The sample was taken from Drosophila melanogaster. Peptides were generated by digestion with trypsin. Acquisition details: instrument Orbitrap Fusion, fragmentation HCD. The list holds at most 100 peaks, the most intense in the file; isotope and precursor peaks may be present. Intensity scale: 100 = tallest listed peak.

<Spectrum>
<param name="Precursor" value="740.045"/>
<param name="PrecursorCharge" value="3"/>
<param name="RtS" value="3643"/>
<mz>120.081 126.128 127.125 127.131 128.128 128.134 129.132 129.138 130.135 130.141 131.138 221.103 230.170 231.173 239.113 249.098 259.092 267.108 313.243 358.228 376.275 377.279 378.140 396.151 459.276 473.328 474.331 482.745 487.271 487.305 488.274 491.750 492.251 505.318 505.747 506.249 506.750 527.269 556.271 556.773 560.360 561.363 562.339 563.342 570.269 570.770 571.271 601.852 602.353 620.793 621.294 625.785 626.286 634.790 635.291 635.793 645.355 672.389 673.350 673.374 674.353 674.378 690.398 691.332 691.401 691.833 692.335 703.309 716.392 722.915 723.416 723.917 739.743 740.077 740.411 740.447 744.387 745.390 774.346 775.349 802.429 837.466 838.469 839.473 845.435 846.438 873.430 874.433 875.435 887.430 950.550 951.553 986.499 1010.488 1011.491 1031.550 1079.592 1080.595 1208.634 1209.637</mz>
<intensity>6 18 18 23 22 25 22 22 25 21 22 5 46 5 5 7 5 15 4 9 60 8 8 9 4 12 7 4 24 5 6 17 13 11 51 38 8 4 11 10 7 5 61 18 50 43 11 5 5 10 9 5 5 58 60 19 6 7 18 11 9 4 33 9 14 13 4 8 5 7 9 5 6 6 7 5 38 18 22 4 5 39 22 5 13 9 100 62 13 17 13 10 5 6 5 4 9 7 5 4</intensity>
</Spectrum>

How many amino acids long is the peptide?
It contains 14 residues.

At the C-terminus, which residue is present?
It is lysine (K).

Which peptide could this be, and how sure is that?
(+229.16)-QEWAEHEELFQGEK(+229.16)
Certainty: very high

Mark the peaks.
120.081 imm. F | 126.128 reporter ion | 127.125 reporter ion | 127.131 reporter ion | 128.128 reporter ion | 128.134 reporter ion | 129.132 reporter ion | 129.138 reporter ion | 130.135 reporter ion | 130.141 reporter ion | 131.138 reporter ion | 230.170 whole tag | 231.173 whole tag M+1 | 239.113 EH-CO internal | 249.098 EH-H2O internal | 259.092 EE internal | 267.108 EH internal | 358.228 b1 | 376.275 y1 | 377.279 y1 M+1 | 378.140 EHE-H2O internal | 396.151 EHE internal | 459.276 a2 | 487.271 b2 | 487.305 y2-H2O | 488.274 b2 M+1 | 505.318 y2 | 505.747 b6^2+ | 506.249 b6^2+ M+1 | 506.750 b6^2+ M+2 | 562.339 y3 | 563.342 y3 M+1 | 570.269 b7^2+ | 570.770 b7^2+ M+1 | 571.271 b7^2+ M+2 | 625.785 b8-H2O^2+ | 626.286 b8-H2O^2+ M+1 | 634.790 b8^2+ | 635.291 b8^2+ M+1 | 635.793 b8^2+ M+2 | 645.355 a3 | 672.389 y4-H2O | 673.350 b3 | 673.374 y4-NH3 | 674.353 b3 M+1 | 674.378 y4-NH3 M+1 | 690.398 y4 | 691.332 b9^2+ | 691.401 y4 M+1 | 691.833 b9^2+ M+1 | 692.335 b9^2+ M+2 | 716.392 a4 | 744.387 b4 | 745.390 b4 M+1 | 837.466 y5 | 838.469 y5 M+1 | 839.473 y5 M+2 | 845.435 a5 | 846.438 a5 M+1 | 873.430 b5 | 874.433 b5 M+1 | 875.435 b5 M+2 | 950.550 y6 | 951.553 y6 M+1 | 1010.488 b6 | 1011.491 b6 M+1 | 1079.592 y7 | 1080.595 y7 M+1 | 1208.634 y8 | 1209.637 y8 M+1

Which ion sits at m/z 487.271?
m/z 487.271 = b2; the first 2 residues (QE), charge 1+.

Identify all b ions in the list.
b1, b2, b3, b4, b5, b6, b7, b8 and b9.